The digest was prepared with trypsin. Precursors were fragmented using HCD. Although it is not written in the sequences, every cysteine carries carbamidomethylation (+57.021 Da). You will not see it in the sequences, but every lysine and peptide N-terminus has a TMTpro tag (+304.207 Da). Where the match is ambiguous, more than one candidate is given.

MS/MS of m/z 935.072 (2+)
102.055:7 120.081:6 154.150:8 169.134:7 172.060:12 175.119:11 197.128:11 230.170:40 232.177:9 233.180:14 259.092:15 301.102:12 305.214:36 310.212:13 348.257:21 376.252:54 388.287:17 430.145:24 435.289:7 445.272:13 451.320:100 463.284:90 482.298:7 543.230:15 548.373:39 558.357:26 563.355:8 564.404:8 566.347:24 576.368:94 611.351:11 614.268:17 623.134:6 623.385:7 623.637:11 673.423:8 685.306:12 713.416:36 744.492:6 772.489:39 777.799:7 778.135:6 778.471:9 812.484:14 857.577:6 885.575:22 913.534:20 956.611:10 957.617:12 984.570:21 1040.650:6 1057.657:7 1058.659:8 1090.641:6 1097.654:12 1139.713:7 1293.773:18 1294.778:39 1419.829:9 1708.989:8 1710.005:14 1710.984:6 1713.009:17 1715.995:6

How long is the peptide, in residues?
The peptide has 12 residues.

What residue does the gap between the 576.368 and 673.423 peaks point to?
They sit 97.055 apart, and that matches proline (P) (residue mass 97.053).

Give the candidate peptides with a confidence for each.
ASLPVIATVFDK (firm, 99%)

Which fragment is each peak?
451.320 (y1) | 566.347 (y2) | 713.416 (y3) | 812.484 (y4) | 913.534 (y5) | 984.570 (y6) | 1097.654 (y7) | 1293.773 (y9) | 376.252 (b1) | 463.284 (b2) | 576.368 (b3) | 673.423 (b4) | 772.489 (b5) | 885.575 (b6) | 956.611 (b7) | 1057.657 (b8) | 445.272 (b2-H2O) | 558.357 (b3-H2O) | 348.257 (a1) | 435.289 (a2) | 548.373 (a3) | 744.492 (a5) | 857.577 (a6) | 169.134 (internal-PV-CO) | 197.128 (internal-PV) | 310.212 (internal-LPV) | 482.298 (internal-PVIAT) | 120.081 (imm F) | 305.214 (tag ion) | 957.617 (b7 isotope) | 1058.659 (b8 isotope)

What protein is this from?
Regulator of MON1-CCZ1 complex (RMC1, Q96DM3, Homo sapiens), residues 404 to 415.